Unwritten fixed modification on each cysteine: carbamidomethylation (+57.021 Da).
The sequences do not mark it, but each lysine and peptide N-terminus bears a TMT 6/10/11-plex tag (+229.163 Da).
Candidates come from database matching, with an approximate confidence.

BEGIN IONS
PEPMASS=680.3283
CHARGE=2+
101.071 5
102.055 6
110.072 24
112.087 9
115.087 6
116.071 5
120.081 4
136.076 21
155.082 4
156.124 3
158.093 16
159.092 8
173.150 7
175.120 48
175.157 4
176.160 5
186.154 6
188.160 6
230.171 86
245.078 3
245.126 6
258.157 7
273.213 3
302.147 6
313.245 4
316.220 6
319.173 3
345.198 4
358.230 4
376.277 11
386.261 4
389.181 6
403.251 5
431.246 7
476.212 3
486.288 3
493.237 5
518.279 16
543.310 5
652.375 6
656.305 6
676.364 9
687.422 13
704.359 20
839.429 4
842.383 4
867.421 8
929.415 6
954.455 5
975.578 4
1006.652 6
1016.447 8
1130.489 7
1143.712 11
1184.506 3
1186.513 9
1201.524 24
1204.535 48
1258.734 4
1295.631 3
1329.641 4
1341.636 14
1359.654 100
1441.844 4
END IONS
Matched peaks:
imm. R-NH3: 112.09
imm. Y: 136.08
y1-NH3: 158.09
imm. W: 159.09
y1: 175.12
cleaved tag: 230.17
y2-NH3: 245.13
y3-NH3: 302.15
a1: 316.22
y3: 319.17
y4-NH3: 389.18
a2: 403.25
b2: 431.25
y5-NH3: 476.21
y5: 493.24
b3: 518.28
y6: 656.31
a4: 676.36
b4: 704.36
a5: 839.43
y7: 842.38
b5: 867.42
y8: 929.42
b6: 954.46
y9: 1016.45
p: 1359.65
Putative peptide: NSSWYSSGSR
Posterior probability: 99%
Modifications: only the fixed ones
Chemical formula: C55[13C]4H87N16[15N]O20
Theoretical neutral mass: 1358.6418 Da
Mass error: +0.2 ppm
Intensity explained: 59%
Bonds covered: 8 of 9
Source protein: Spermatogenesis-associated serine-rich protein 2 (SPATS2, Q86XZ4)
Protein positions: 478-487
Organism: Homo sapiens
Observed mass: 1358.642 Da
Residues the ladder does not order: G8-S9

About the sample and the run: The sample comes from Homo sapiens. The sample: strain: iPSC line with NKX2-1 GFP and SFTPC tdTomato reporters; material: iPSC-derived alveolar epithelial type 2 cells; genotype: doxycycline-inducible KRAS G12D in AAVS1; extract: whole proteome; tmt mix: doxycycline vs vehicle. Protease used: trypsin. For these measurements the instrument was Q Exactive HF-X. Fragments with a clear isotope pattern were recalculated as singly charged ions.